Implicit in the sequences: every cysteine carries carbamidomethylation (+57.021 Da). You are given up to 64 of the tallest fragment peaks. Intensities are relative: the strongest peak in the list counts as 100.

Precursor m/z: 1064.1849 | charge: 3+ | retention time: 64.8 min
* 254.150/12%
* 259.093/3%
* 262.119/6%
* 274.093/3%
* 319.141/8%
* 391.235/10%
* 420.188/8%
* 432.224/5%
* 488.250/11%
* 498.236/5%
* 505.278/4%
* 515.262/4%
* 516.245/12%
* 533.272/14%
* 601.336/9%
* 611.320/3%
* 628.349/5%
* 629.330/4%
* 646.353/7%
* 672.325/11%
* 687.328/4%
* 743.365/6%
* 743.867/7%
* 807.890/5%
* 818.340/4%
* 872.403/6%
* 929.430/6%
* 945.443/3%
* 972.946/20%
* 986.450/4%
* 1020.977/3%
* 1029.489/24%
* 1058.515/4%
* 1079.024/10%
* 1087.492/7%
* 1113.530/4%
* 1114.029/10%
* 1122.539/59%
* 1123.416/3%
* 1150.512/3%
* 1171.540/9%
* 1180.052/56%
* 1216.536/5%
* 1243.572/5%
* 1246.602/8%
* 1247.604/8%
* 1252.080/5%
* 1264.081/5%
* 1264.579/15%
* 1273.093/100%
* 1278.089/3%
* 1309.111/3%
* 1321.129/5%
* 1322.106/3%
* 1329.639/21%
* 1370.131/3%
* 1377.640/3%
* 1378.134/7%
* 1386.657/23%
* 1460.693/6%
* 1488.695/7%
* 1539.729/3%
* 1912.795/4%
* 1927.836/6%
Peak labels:
672.325,y5
872.403,y7
929.430,y8
986.450,y9
1087.492,y10
1216.536,y11
743.365,y13²⁺
807.890,y14²⁺
972.946,y17²⁺
1029.489,y18²⁺
1079.024,y19²⁺
1122.539,y20²⁺
1180.052,y21²⁺
1273.093,y22²⁺
1329.639,y23²⁺
1386.657,y24²⁺
1488.695,y26²⁺
533.272,b5
646.353,b6
1020.977,y18-NH3²⁺
1113.530,y20-H2O²⁺
1114.029,y20-NH3²⁺
1171.540,y21-NH3²⁺
1264.081,y22-H2O²⁺
1264.579,y22-NH3²⁺
1321.129,y23-NH3²⁺
1377.640,y24-H2O²⁺
1378.134,y24-NH3²⁺
254.150,b3-H2O
515.262,b5-H2O
516.245,b5-NH3
628.349,b6-H2O
629.330,b6-NH3
505.278,a5
1058.515,prec-NH3³⁺
259.093,int EE
262.119,int FN
319.141,int GFN
420.188,int TGFN
432.224,int GFNI
743.867,y13²⁺+i
Proposed peptide: LTGFNIWDSVLSNEEIRETGGAESCHIR
Confidence in the match: 99%
PTMs: only the fixed ones | Precursor error: +5.6 ppm | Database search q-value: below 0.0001 | From protein: Pentraxin-related protein PTX3 (PTX3, P26022) | Residues whose order the peaks leave open: L1-T2, G3-F4, S12-E14, I16-R17, A22-E23, S24-R28

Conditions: Sample species: Homo sapiens. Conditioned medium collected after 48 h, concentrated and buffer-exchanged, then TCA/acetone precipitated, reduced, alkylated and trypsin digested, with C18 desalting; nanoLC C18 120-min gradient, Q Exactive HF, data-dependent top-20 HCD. Conditions of this sample: strain: MDA-MB-231; material: conditioned medium (secretome); health: breast cancer; time: 48 h conditioning. Protease: trypsin. MS used: Q Exactive HF.